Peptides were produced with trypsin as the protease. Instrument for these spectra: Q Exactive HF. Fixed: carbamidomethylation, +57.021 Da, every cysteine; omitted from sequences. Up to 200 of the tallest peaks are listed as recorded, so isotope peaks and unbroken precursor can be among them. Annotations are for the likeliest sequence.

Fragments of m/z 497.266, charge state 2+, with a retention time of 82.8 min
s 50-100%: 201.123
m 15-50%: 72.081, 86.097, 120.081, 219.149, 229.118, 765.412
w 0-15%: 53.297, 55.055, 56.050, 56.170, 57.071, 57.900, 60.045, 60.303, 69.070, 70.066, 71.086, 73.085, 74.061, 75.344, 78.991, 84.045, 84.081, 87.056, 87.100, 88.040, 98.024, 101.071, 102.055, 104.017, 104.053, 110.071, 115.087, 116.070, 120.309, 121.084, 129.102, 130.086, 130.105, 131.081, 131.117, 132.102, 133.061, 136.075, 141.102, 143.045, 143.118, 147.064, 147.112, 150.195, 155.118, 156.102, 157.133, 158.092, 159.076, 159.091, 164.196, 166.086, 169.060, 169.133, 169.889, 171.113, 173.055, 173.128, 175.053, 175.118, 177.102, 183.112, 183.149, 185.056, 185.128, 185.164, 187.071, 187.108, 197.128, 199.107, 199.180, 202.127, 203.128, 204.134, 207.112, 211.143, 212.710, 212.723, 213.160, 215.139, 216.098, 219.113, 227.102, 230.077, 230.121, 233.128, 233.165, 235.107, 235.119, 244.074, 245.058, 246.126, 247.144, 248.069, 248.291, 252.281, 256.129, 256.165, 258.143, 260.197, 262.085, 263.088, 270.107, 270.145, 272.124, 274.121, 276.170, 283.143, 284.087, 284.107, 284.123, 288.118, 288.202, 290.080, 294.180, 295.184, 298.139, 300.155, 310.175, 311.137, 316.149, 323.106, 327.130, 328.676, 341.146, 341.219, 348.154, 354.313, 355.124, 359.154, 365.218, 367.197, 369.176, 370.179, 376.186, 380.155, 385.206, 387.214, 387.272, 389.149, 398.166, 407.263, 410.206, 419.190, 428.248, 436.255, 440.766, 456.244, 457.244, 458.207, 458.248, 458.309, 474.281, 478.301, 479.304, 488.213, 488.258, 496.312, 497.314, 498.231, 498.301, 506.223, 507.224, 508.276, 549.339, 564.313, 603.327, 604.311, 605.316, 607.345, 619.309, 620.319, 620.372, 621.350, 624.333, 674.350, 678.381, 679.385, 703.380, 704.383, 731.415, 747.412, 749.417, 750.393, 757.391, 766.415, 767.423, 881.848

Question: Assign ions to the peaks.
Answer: 147.112 (y1 +K), 260.197 (y2 +I), 407.263 (y3 +F), 478.301 (y4 +A), 607.345 (y5 +E), 678.381 (y6 +A), 765.412 (y7 +S), 229.118 (b2 +DI), 316.149 (b3 +S), 129.102 (y1-H2O), 130.086 (y1-NH3), 298.139 (b3-H2O), 369.176 (b4-H2O), 88.040 (a1), 201.123 (a2), 488.258 (prec-H2O++), 131.081 (internal-SA-CO), 159.076 (internal-SA), 219.113 (internal-AF), 270.107 (internal-SAE-H2O), 272.124 (internal-AEA), 288.118 (internal-SAE), 348.154 (internal-EAF), 359.154 (internal-SAEA), 419.190 (internal-AEAF), 60.045 (S immonium), 84.045 (E-H2O immonium), 84.081 (K-NH3 immonium), 86.097 (L/I immonium), 102.055 (E immonium), 120.081 (F immonium), 87.100 (L/I immonium isotope), 121.084 (F immonium isotope), 130.105 (y1-H2O isotope), 202.127 (a2 isotope), 203.128 (a2 2nd isotope), 230.121 (b2 isotope), 479.304 (y4 isotope), 679.385 (y6 isotope), 766.415 (y7 isotope), 767.423 (y7 2nd isotope)

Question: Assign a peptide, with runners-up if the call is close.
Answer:
- DISAEAFIK [secure]

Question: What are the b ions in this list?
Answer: b2 and b3.